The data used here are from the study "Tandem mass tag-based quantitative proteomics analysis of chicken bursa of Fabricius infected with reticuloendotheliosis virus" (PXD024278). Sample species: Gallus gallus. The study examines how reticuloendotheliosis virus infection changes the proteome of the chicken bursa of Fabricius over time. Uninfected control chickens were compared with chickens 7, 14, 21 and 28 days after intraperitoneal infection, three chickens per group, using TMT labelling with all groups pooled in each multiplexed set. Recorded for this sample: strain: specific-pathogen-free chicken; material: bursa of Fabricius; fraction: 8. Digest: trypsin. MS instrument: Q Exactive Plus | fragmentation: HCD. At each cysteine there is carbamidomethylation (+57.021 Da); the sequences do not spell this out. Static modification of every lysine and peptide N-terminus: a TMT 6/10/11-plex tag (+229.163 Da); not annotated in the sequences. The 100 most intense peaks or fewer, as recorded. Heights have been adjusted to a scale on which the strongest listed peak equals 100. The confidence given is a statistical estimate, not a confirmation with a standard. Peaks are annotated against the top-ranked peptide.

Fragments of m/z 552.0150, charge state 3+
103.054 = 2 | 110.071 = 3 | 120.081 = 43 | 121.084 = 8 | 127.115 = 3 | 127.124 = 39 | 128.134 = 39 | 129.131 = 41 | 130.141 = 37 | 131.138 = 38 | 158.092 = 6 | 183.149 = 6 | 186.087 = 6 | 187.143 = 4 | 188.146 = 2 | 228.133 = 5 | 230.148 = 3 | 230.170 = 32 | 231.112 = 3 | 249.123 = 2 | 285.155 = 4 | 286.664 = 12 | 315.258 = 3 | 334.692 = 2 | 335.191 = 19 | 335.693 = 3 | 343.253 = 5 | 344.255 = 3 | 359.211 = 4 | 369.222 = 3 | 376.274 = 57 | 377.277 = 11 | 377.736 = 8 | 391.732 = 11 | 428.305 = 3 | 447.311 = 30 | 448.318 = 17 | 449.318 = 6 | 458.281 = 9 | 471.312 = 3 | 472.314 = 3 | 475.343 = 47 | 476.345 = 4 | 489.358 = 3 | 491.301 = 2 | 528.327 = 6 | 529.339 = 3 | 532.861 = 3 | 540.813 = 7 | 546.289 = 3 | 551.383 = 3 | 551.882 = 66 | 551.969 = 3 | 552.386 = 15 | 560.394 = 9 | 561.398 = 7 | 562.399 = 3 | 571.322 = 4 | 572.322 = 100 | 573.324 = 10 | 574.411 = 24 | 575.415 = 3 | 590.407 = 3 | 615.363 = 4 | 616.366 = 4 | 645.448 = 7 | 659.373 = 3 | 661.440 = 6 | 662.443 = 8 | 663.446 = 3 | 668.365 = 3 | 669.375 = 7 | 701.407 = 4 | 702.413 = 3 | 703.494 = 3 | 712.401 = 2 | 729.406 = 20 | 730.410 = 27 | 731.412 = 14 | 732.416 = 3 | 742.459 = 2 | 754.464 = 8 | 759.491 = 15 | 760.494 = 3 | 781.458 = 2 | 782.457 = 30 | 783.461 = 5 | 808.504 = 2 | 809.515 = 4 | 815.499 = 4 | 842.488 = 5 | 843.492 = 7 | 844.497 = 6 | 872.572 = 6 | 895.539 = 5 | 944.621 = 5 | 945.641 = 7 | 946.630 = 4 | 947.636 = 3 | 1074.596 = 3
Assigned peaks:
b3	572.322
y1	376.274
y2	475.343
reporter ion	129.131
reporter ion	127.124
reporter ion	128.134
reporter ion	131.138
reporter ion	130.141
intact tag	230.170
b5	782.457
y3	574.411
y5	759.491
y1 13C	377.277
b3 13C	573.324
b2	458.281
a5	754.464
b4	669.375
y4	645.448
y6	872.572
int NA	186.087
int NA-CO	158.092
int IN	228.133
b6	895.539
b5 13C	783.461
int NAV	285.155
y2 13C	476.345
b1	359.211
y3 13C	575.415
y5 13C	760.494
y5-NH3	742.459
Assignment: EVNPLINAVVK
Est. probability: 99%
Competing matches: none in contention
Modified residues: only the fixed ones | Elemental formula: C70[13C]8H134N16[15N]2O20 | Calculated monoisotopic mass: 1653.0231 Da | Explained intensity: 54% | Cleavages seen: 10 of 10 | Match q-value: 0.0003 | From protein: Fatty acid amide hydrolase 2 (FAAH2, A0A8V0YXV3) | Position in protein: 84-94 | Taxon: Gallus gallus
Likely also present: LQGSNIFTIAK [z=3] - y2 447.311, b2 471.312, y3 560.394, b4 615.363, y4 661.440, b5 729.406, y5 808.504, b6 842.488